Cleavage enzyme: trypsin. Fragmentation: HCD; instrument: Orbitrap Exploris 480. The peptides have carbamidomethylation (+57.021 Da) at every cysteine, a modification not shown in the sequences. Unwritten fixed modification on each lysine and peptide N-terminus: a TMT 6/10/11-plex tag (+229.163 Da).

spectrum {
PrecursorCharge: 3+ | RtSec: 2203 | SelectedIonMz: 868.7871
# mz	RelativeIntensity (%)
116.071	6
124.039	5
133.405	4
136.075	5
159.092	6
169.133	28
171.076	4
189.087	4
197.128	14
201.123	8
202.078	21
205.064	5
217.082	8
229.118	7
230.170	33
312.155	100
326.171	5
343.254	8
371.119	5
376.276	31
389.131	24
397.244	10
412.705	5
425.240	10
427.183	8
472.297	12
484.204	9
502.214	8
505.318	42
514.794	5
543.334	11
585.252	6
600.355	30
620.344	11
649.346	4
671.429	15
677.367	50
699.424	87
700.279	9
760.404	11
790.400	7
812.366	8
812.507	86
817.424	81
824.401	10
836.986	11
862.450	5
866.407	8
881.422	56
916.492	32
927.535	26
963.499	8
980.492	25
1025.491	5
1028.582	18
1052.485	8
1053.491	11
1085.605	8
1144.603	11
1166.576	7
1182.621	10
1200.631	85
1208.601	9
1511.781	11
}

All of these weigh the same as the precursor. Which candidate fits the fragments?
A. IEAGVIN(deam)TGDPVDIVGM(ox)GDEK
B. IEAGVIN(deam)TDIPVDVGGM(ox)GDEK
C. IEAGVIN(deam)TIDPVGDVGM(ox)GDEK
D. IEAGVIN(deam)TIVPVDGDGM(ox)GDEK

Option A: IEAGVIN(deam)TGDPVDIVGM(ox)GDEK. For the b and y ions, the match counts are 20 for A, 15 for B, 16 for C and 16 for D.

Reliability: 99%
Labelled peaks: {"DPV internal": 312.155, "b5": 699.424, "b6": 812.507, "b10": 1200.631, "y6-CH4SO": 817.424, "y6": 881.422, "y4": 677.367, "y2": 505.318, "cleaved tag": 230.170, "y7-CH4SO": 916.492, "y1": 376.276, "b4": 600.355, "PV-CO internal": 169.133, "b7": 927.535, "y7": 980.492, "N(deam)TGD internal": 389.131, "b8": 1028.582, "a5": 671.429, "PV internal": 197.128, "b2": 472.297, "y5-CH4SO": 760.404, "y9-CH4SO": 1144.603, "b13": 1511.781, "y3": 620.344, "b3": 543.334, "b10-H2O": 1182.621, "y5": 824.401, "PVDI internal": 425.240, "y9": 1208.601, "IN(deam)-CO internal": 201.123, "b9": 1085.605, "b1": 343.254, "N(deam)T internal": 217.082, "DPVD internal": 427.183, "IN(deam) internal": 229.118, "GM(ox) internal": 205.064, "y5++": 412.705, "N(deam)T-CO internal": 189.087}